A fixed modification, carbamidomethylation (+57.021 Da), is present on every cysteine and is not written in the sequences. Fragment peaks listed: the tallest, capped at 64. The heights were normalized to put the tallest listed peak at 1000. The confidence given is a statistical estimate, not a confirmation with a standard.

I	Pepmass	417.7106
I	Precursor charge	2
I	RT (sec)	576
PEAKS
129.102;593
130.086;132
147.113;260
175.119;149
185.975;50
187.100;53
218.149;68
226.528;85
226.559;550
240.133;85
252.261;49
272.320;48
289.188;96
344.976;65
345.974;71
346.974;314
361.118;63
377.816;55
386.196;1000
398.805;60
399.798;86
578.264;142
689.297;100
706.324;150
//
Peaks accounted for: 147.113 y1+; 218.149 y2+; 289.188 y3+; 578.264 y5+; 706.324 y6+; 129.102 y1-H2O+; 130.086 y1-NH3+; 689.297 y6-NH3+; 240.133 b2-NH3+; 361.118 CEA internal
Best candidate: KQCEAAK (prob. 99%)
Mass error: +0.1 ppm
Explained intensity: 39%
Bonds covered: 5 of 6
Protein: Dolichyl-phosphate-mannose--protein mannosyltransferase (FOMPIDRAFT_50495, S8DNP7)
Protein positions: 733-739
Precursor neutral mass: 833.407 Da
Residues the ladder does not order: C3-E4

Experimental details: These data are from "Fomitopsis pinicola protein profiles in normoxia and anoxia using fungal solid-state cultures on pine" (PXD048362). Taxonomy: Fomitopsis pinicola. Proteolysis was carried out with trypsin. Instrument: Orbitrap Exploris 480.